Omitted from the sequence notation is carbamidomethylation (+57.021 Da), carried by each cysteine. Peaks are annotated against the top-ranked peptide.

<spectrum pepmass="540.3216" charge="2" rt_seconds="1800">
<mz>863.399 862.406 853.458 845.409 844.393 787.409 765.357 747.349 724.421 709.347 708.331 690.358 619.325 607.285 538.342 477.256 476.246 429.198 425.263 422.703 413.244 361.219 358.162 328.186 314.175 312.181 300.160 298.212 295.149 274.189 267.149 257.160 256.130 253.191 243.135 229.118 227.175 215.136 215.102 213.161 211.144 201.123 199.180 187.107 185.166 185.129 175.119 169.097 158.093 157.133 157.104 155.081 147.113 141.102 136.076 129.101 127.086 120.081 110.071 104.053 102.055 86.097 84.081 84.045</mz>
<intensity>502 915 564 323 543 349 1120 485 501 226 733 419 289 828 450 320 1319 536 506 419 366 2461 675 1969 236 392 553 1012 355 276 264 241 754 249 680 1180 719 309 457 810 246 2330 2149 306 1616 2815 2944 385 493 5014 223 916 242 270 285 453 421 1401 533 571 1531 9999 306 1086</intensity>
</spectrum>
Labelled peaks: 175.119 is y1, 312.181 is y2, 425.263 is y3, 538.342 is y4, 724.421 is y5, 853.458 is y6, 227.175 is b2, 158.093 is y1-NH3, 295.149 is y2-NH3, 199.180 is a2, 84.045 is imm(E-H2O), 86.097 is imm(L/I), 102.055 is imm(E), 110.071 is imm(H)
Sequence: LIEWLLHR (very strong, 99%)
Molecular formula: C52H82N14O11
Bonds covered: 6 of 7
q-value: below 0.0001
Source protein: Cyclic nucleotide-gated channel beta-1 (Cngb1, E1AZ71)
Precursor neutral mass: 1078.629 Da
Stretches of unproven order: none

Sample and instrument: The sample analysed here came from Mus musculus. The sample: strain: C57BL/6J; material: retina; extract: global proteome (no glycan enrichment). The proteins had been digested by trypsin. How were the spectra acquired? On LTQ Orbitrap Velos, using HCD.